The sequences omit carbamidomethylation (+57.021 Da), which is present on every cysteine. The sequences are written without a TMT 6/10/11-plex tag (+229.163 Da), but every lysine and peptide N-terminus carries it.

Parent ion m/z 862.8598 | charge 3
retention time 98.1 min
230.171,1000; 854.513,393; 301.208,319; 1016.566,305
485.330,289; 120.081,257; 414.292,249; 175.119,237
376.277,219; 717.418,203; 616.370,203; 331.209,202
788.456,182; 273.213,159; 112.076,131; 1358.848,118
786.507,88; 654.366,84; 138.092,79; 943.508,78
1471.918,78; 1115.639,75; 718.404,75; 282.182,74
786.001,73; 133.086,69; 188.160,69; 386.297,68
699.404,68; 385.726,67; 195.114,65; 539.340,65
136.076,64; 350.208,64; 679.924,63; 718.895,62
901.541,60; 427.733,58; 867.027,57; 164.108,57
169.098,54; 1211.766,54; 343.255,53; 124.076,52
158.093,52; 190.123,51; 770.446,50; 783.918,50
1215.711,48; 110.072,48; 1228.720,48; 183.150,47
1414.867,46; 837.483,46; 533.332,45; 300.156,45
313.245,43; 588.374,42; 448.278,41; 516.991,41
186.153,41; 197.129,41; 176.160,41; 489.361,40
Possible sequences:
- ALAMTALDVIFKPALLEGVR (confidence 99%)
Modifications: only the fixed ones | Formula: C114[13C]8H206N26[15N]2O30S | Intensity explained: 72% | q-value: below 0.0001 | Taxon: Mus musculus | Residues the ladder does not order: P13-E17, G18-V19
Assigned peaks:
imm(F)	120.081
y1-NH3	158.093
PA internal	169.098
y1	175.119
cleaved tag	230.171
a1	273.213
PAL internal	282.182
ALD internal	300.156
b1	301.208
y3	331.209
a2	386.297
b2	414.292
b3	485.330
a4	588.374
b4	616.370
y10++	679.924
b5-H2O	699.404
b5	717.418
b6-H2O	770.446
y12++	786.001
y12++ isotope	786.507
b6	788.456
y8-NH3	837.483
y8	854.513
b12++	867.027
b7	901.541
b8	1016.566
b9	1115.639
y9	1211.766
b10	1228.720
y10	1358.848
y11	1471.918

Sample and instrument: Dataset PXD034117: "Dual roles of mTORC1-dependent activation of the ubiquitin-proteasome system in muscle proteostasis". Material from Mus musculus was analysed. Experimental condition: material: skeletal muscle. Digestion: trypsin. Tandem mass spectra were obtained on Q Exactive HF.